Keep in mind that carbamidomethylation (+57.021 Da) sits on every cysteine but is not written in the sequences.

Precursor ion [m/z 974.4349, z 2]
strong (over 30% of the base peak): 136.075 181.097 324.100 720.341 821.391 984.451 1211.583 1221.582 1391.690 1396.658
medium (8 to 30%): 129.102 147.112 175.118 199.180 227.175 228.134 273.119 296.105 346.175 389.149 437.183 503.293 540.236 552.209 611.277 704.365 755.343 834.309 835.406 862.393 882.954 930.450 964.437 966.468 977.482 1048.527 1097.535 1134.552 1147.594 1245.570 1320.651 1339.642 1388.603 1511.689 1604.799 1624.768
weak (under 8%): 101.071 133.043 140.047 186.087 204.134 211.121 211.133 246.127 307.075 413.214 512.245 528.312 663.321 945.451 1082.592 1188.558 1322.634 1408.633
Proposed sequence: YCLDGQNIYTGCNTLR
ID confidence: near certain, 99%
Molecular formula: C81H126N24O28S2
Share of listed intensity explained: 53%
Neutral mass: 1946.855 Da
Peak annotations: 101.071 (imm. Q) | 133.043 (imm. C(cam)) | 136.075 (imm. Y) | 175.118 (y1) | 186.087 (GQ internal) | 228.134 (NI internal) | 296.105 (a2) | 324.100 (b2) | 389.149 (CLD internal) | 413.214 (GQNI internal) | 437.183 (b3) | 503.293 (y4) | 552.209 (b4) | 663.321 (y5) | 720.341 (y6) | 821.391 (y7) | 834.309 (b7-NH3) | 984.451 (y8) | 1097.535 (y9) | 1211.583 (y10) | 1339.642 (y11) | 1396.658 (y12) | 1511.689 (y13) | 1624.768 (y14)
Likely co-fragmented peptide: ASNAGGVAVSGLEMSQNSLR [z=2] - 273.119 (b3) | 704.365 (y6) | 835.406 (y7) | 1134.552 (y10) | 1221.582 (y11) | 1320.651 (y12) | 1391.690 (y13) | 1604.799 (y16)

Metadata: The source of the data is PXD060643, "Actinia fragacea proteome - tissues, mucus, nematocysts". Sample species: Actinia fragacea. Recorded for this sample: material: nematocysts; extract: SDT buffer protein extract, trypsin digest. The digesting enzyme was trypsin. Measured on Q Exactive HF.